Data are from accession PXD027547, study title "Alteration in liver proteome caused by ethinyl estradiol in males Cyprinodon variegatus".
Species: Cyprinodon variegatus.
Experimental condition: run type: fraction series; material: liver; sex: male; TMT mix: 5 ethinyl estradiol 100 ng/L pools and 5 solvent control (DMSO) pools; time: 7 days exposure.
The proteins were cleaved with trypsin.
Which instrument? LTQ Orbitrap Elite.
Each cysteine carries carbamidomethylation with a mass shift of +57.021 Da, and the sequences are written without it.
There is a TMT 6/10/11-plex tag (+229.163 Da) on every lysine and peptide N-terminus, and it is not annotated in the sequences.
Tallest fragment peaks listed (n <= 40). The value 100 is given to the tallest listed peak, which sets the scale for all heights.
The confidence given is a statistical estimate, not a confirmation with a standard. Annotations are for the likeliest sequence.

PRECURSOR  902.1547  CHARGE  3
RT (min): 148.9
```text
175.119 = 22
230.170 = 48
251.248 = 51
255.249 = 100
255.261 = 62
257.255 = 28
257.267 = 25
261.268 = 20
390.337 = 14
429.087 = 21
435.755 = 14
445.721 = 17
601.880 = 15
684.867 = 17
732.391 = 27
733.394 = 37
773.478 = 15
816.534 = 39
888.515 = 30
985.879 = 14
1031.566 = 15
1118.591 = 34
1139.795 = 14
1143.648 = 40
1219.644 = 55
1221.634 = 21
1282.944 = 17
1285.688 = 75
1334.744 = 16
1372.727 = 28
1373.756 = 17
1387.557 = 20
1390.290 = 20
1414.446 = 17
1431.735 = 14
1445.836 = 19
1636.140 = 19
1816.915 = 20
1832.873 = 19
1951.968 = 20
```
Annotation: 175.119 (y1+), 230.170 (tag ion), 435.755 (b4-H2O++), 773.478 (b3+), 888.515 (b4+), 1031.566 (y11+), 1118.591 (y12+), 1219.644 (y13+), 1221.634 (b20-NH3++), 1285.688 (b7+), 1372.727 (b8+), 1816.915 (y18+)
Peptide call: GKEDPWNSITSGAMTGAILAAR
Confidence: 0.90
Modifications: only the fixed ones
Matched intensity: 34%
Species: Cyprinodon variegatus
Measured neutral mass: 2703.442 Da
Residues whose order the peaks leave open: G1-E3, P5-N7, G12-A21